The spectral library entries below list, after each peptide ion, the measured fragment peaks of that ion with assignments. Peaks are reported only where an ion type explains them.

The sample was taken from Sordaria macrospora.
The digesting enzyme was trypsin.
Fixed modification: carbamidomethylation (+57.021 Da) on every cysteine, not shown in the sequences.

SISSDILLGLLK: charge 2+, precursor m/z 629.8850
129.1022,2 y1-18;
130.0865,1 y1-17;
147.0763,1 internal-SS-28;
147.1129,3 y1;
173.1285,100 a2;
175.0711,1 internal-SS;
201.1232,23 b2;
227.1751,1 internal-IL;
260.1961,4 y2;
270.1455,1 b3-18;
272.0873,2 internal-SSD-18;
284.1962,3 internal-LLG;
288.1544,3 b3;
290.0980,4 internal-SSD;
373.2808,2 y3;
375.1890,1 b4;
397.2817,3 internal-ILLG;
403.1804,3 internal-ISSD;
429.2324,1 internal-SDIL;
430.3022,13 y4;
472.2035,2 b5-18;
543.3849,9 y5;
656.4677,10 y6;
769.5549,8 y7;
884.5787,8 y8;
971.6121,8 y9;
1040.6255,1 y10-18;
1058.6440,48 y10
How sure: almost certain, 99%

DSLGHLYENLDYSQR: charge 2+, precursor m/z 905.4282
136.0759,3 Y immonium;
167.0926,3 internal-GH-28;
175.1189,10 y1;
195.0871,7 internal-GH;
203.0662,2 b2;
216.0974,1 internal-SQ;
223.1559,4 internal-HL-28;
251.1500,6 internal-HL;
286.1498,2 y2-17;
298.1396,1 b3-18;
308.1714,8 internal-LGH;
390.2098,4 y3;
395.2025,1 internal-SLGH;
482.2351,24 a5;
492.2206,3 b5-18;
510.2305,32 b5;
553.2723,36 y4;
595.3202,14 a6;
605.3057,5 b6-18;
623.3140,27 b6;
668.3002,9 y5;
719.3426,8 y11^2;
747.8528,6 y12^2;
758.3832,2 a7;
781.3805,8 y6;
786.3755,8 b7;
804.3961,2 y13^2;
847.9002,1 y14^2;
878.3981,1 y7-17;
887.4230,3 a8;
895.4278,28 y7;
896.9029,4 precursor-17^2;
915.4165,6 b8;
1006.4644,6 y8-18;
1024.4672,33 y8;
1029.4554,3 b9;
1142.5376,3 b10;
1170.4955,3 y9-17;
1187.5327,100 y9;
1257.5686,9 b11;
1283.5935,1 y10-17;
1300.6165,67 y10;
1420.6252,3 b12;
1437.6819,8 y11;
1494.6841,15 y12;
1635.7281,1 b14
How sure: almost certain, 99%

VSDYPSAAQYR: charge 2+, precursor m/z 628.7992
136.0757,10 Y immonium;
159.1125,6 a2;
169.0975,2 b2-18;
175.1193,2 y1;
185.0920,1 internal-PS;
187.1075,8 b2;
203.0667,1 internal-SD;
284.1238,16 b3-18;
302.1342,25 b3;
338.1833,2 y2;
366.1303,2 internal-SDY;
396.7031,12 y7^2;
466.2433,1 y3;
537.2781,6 y4;
608.3151,6 y5;
695.3470,13 y6;
774.3923,3 y7-18;
775.3729,3 y7-17;
792.3994,100 y7;
955.4623,13 y8;
1070.4832,10 y9;
1139.5134,1 y10-18;
1157.5178,7 y10
How sure: almost certain, 99%